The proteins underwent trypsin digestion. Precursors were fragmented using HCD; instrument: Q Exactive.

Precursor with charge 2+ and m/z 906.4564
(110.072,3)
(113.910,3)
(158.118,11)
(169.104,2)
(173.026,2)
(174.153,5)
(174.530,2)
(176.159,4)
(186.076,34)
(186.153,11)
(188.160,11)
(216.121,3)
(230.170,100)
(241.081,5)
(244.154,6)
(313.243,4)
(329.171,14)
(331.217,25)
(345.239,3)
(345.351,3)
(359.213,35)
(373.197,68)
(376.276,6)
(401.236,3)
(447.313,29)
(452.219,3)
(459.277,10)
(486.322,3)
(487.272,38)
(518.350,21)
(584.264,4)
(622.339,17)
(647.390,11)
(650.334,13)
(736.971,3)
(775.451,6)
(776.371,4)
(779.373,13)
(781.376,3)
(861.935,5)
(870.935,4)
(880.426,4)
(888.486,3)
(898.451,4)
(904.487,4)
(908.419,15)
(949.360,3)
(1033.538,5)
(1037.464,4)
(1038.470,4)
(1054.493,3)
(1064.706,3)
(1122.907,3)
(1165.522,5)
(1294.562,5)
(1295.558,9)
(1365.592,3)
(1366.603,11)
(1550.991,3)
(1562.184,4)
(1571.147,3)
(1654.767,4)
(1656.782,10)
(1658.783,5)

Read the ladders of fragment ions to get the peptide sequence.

The precursor is at m/z 906.4564, its charge is 2+, and its neutral mass is 1810.898 Da.

y ions in order from the C-terminus, measured from water plus a proton (19.018):
y2 447.313: +428.295 = a gap (could be A + K(+229.16), in either order)
y3 518.350: +71.037 = A
y4 647.390: +129.040 = E
y5 775.451: +128.061 = Q
y6 904.487: +129.036 = E
y7 1033.538: +129.051 = E
Subtract the last y ion from the whole peptide (MH+): 778.37 = a gap (residues unknown)

b ions read from the N-terminal end; the starting point is a proton (1.007):
b1 359.213: +358.206 = E with the terminal +229.16
b2 487.272: +128.059 = Q
b3 650.334: +163.062 = Y
b4 779.373: +129.039 = E
b5 908.419: +129.046 = E
b6 1037.464: +129.045 = E
b7 1165.522: +128.058 = Q
b8 1294.562: +129.040 = E
b9 1365.592: +71.030 = A
Last b ion to whole peptide (MH+, less water): 428.30 = a gap (could be A + K(+229.16), in either order)

Partial sequence: (tmt)-EQYEEEQEA[428.295].

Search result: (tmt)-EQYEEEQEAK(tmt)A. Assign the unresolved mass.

428.295 Da is K(tmt)A, whose residues add up to 428.295.
The whole peptide comes to 1810.899 Da, against 1810.898 measured.

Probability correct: 0.99
Peak labels:
- 230.170: intact tag
- 331.217: a1
- 359.213: b1
- 447.313: y2
- 459.277: a2
- 487.272: b2
- 518.350: y3
- 622.339: a3
- 647.390: y4
- 650.334: b3
- 775.451: y5
- 779.373: b4
- 861.935: b10 2+
- 880.426: a5
- 904.487: y6
- 908.419: b5
- 1033.538: y7
- 1037.464: b6
- 1038.470: b6 iso1
- 1165.522: b7
- 1294.562: b8
- 1365.592: b9